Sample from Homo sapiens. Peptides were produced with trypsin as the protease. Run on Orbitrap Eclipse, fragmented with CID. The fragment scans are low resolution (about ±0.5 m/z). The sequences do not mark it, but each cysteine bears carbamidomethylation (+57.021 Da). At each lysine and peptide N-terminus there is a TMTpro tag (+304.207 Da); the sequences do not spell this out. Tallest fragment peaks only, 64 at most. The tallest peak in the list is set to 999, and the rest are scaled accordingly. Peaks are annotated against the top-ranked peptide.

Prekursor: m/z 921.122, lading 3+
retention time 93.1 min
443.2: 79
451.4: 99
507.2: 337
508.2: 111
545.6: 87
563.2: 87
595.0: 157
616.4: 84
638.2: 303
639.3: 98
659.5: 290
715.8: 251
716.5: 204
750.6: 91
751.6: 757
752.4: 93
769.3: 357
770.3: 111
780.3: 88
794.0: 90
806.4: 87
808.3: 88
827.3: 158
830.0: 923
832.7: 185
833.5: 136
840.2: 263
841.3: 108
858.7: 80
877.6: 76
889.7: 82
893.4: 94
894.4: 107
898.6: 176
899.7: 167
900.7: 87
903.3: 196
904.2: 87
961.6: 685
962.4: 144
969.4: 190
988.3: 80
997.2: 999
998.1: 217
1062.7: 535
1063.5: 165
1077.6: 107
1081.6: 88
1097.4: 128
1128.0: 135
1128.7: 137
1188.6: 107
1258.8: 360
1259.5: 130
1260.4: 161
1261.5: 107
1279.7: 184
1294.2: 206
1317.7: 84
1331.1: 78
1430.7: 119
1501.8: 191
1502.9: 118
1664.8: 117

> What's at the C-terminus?
Arginine, i.e. R.

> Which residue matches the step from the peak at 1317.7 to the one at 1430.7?
Observed 113.0, residue mass 113.1, matched to leucine or isoleucine (L/I).

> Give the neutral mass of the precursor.
Neutral mass: 2760.344 Da; formula: (m/z − 1.00728) × 3.

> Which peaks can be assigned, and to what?
507.2 -> y4; 638.2 -> y5; 769.3 -> y6; 840.2 -> y7; 969.4 -> y8; 1097.4 -> y9; 1260.4 -> y10; 894.4 -> y15^2; 616.4 -> b3; 1188.6 -> b8; 1317.7 -> b9; 1430.7 -> b10; 715.8 -> b10^2; 1501.8 -> b11; 751.6 -> b11^2; 1664.8 -> b12; 961.6 -> b14^2; 997.2 -> b15^2; 1062.7 -> b16^2; 1128.0 -> b17^2; 1258.8 -> b19^2; 1294.2 -> b20^2; 508.2 -> y4 iso1; 639.3 -> y5 iso1; 770.3 -> y6 iso1; 841.3 -> y7 iso1; 1261.5 -> y10 iso1; 1502.9 -> b11 iso1

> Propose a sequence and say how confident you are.
LVVTQEDVELAYQEAMMNM[Oxidation]AR - fairly confident, 95%

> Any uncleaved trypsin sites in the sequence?
No missed sites.

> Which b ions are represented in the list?
b3, b8, b9, b10, b11, b12, b14, b15, b16, b17, b19 and b20.

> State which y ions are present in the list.
y4, y5, y6, y7, y8, y9, y10 and y15.

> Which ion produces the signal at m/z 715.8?
That's b10^2 at m/z 715.8, in other words the first 10 residues (LVVTQEDVEL), charge 2+.